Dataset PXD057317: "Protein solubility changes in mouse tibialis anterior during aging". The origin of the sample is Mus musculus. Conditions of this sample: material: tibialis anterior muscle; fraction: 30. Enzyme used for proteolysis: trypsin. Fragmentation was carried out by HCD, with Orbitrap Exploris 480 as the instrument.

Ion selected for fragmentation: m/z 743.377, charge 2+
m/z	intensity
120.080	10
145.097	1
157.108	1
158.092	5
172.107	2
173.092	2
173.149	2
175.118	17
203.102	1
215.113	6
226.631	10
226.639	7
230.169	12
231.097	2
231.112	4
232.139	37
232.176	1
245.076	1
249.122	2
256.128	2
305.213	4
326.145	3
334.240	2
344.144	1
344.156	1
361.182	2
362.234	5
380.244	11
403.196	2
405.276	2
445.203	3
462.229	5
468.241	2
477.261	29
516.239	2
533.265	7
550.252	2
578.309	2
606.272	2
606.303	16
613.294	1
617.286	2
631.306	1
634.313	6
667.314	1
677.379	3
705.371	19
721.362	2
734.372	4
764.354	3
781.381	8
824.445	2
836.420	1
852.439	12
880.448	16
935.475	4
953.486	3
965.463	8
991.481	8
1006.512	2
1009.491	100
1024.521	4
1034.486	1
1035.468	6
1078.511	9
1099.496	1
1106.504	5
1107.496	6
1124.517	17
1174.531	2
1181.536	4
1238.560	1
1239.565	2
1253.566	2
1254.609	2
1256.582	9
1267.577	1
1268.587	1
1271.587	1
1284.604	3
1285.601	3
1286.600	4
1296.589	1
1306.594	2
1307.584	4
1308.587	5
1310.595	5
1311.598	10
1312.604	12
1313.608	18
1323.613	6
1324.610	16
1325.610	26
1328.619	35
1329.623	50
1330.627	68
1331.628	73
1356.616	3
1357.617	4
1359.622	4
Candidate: [TMTpro]-GDEVFTATEGR
How sure: firm, 99%
Other candidates: none
Explained intensity: 46% | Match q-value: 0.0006 | Source protein: Myosin-binding protein C, fast-type (Mybpc2, Q5XKE0) | Taxon: Mus musculus | Observed mass: 1484.739 Da | Residues whose order the peaks leave open: none
Fragment assignments:
  1009.491 y9
  232.139 y2
  477.261 b2
  705.371 b4
  175.118 y1
  1124.517 y10
  606.303 b3
  880.448 y8
  852.439 b5
  120.080 Imm-F
  991.481 y9-H2O
  781.381 y7
  533.265 y5
  1107.496 y10-NH3
  634.313 y6
  215.113 y2-NH3
  158.092 y1-NH3
  1106.504 y10-H2O
  362.234 b1
  462.229 y4
  231.112 int FT-H2O
  734.372 precursor-H2O++
  305.213 whole tag
  935.475 b6-H2O
  1024.521 b7
  677.379 a4
  445.203 y4-NH3
  953.486 b6
  764.354 y7-NH3
  334.240 a1
  1254.609 b9
  516.239 y5-NH3
  617.286 y6-NH3
  173.092 int TA
  231.097 int TE
  578.309 a3
  361.182 y3
  249.122 int FT
  1006.512 b7-H2O
  824.445 a5
  344.144 int DEV
  245.076 int DE
  344.156 y3-NH3
  145.097 int TA-CO
  203.102 int TE-CO
  157.108 y1-H2O